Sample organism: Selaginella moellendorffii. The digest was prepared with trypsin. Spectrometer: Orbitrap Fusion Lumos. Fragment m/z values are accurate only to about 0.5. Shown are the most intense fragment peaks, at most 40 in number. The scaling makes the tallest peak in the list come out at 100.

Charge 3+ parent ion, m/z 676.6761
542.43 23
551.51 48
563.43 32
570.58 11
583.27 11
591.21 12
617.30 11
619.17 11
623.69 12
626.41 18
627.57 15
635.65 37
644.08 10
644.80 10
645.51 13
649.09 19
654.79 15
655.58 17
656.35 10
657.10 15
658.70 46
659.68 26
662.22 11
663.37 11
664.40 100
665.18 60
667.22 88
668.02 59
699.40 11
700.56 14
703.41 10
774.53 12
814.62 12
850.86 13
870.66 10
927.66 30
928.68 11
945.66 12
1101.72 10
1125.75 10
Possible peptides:
#1 EKELASTPAPTEADLEQAK	90%
Modified residues: none; Formula: C86H142N22O34; Error: +0.3 ppm; Matched intensity: 31%; Backbone bonds with an ion: 6 of 18; Measured neutral mass: 2027.006 Da
Interpreted peaks: 703.41 (y6); 774.53 (y7); 1101.72 (y10); 551.51 (y10++); 635.65 (y12++); 658.70 (b6); 927.66 (b9); 1125.75 (b11); 563.43 (b11++); 619.17 (b12-H2O++); 659.68 (b6 isotope); 928.68 (b9 isotope)